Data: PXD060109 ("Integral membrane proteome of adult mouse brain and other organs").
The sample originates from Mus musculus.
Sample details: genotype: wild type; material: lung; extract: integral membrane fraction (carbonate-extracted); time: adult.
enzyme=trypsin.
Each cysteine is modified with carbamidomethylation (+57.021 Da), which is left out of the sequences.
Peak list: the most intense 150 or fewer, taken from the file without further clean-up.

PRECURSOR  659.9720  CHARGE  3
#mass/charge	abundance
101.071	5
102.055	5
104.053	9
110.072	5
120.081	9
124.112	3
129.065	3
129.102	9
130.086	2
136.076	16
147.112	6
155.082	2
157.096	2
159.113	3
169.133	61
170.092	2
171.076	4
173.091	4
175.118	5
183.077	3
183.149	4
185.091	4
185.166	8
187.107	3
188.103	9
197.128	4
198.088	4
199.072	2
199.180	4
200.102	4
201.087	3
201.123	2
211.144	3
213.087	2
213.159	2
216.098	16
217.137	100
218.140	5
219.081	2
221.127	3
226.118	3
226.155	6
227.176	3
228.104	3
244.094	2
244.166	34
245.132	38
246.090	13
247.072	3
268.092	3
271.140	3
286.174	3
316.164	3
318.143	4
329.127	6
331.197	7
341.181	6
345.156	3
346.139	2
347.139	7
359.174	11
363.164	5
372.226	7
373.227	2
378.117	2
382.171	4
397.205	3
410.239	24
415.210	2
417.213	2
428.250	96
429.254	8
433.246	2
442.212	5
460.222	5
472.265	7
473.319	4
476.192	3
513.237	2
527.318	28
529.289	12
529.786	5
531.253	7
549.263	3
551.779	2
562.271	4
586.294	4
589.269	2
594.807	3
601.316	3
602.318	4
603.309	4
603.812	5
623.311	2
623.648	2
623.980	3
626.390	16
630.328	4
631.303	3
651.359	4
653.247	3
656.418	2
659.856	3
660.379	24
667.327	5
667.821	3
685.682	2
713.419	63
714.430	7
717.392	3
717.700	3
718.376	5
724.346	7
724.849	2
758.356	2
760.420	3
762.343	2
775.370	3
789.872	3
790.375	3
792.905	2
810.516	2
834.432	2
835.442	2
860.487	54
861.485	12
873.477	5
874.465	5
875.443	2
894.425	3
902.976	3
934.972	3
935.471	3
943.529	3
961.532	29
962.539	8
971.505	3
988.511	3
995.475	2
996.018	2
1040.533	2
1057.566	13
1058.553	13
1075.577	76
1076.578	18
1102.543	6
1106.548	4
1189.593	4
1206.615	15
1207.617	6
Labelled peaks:
mz,ion
147.112,y1+
473.319,y4+
717.392,y6+
873.477,y8+
988.511,y9+
1102.543,y10+
551.779,y10++
601.316,y11++
724.346,y13++
789.872,y14++
201.087,b2+
129.102,y1-H2O+
130.086,y1-NH3+
187.107,y2-NH3+
183.077,b2-H2O+
382.171,b4-H2O+
102.055,a1+
173.091,a2+
101.071,imm Q
104.053,imm M
724.849,y13++ iso1
790.375,y14++ iso1
Best candidate: EAAQMDMVNDGVEDLRGK (prob. 90%)
Modifications: none; Molecular formula: C79H132N24O31S2; Theoretical neutral mass: 1976.8932 Da; Mass error: +0.5 ppm; Backbone bonds with an ion: 10 of 17; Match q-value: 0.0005; From protein: Glutathione S-transferase P 1 (Gstp1, P19157); Protein's organism: Mus musculus; Neutral mass: 1976.894 Da; Stretches of unproven order: E1-A2, A3-Q4, D6-M7, G11-V12, E13-D14, L15-G17
Probable co-eluting peptide: IMNTFSVVPSPK [z=2] - y2+ 244.166, b2+ 245.132, y3+ 331.197, b3+ 359.174, y4+ 428.250, b4+ 460.222, y5+ 527.318, y6+ 626.390, y7+ 713.419, y8+ 860.487, y9+ 961.532, y10+ 1075.577, y11+ 1206.615